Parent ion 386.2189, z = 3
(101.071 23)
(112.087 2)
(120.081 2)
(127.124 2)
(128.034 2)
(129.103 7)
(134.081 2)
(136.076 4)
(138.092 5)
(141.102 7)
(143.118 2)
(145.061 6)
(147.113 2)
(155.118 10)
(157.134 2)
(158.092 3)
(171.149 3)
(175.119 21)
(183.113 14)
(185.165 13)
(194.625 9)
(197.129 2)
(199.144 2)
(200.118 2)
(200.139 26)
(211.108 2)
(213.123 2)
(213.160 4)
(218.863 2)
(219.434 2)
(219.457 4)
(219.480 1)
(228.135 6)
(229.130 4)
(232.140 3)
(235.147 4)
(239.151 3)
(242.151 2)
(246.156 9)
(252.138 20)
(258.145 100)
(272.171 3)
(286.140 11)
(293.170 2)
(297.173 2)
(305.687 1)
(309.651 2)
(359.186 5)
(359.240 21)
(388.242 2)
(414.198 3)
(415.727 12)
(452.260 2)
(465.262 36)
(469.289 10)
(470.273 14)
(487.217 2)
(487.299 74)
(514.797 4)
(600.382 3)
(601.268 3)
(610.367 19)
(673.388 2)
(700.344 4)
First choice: [+57.0215]-AVVIVDDRGR
Estimated confidence: 85%
Other candidates: none
Mods: carbamidomethylation on the N-terminus
Formula: C48H85N17O16
Explained intensity: 31%
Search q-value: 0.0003
Annotated peaks:
465.262 y8²⁺
200.139 a2
101.071 a1
175.119 y1
252.138 y4²⁺
415.727 y7²⁺
194.625 y3²⁺
228.135 b2
359.186 y6²⁺
514.797 y9²⁺
700.344 y6-NH3
232.140 y2
158.092 y1-NH3
601.268 y5-NH3
388.242 y3
112.087 imm(R-NH3)
309.651 y5²⁺

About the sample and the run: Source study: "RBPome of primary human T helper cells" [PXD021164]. This one is from Homo sapiens. The sample: material: CD4+ T helper cells (TH0 culture); treatment: UV crosslinking; extract: oligo-dT RNA interactome capture eluate, RNase treated. The proteins were cleaved with trypsin. Setup: Q Exactive HF, HCD.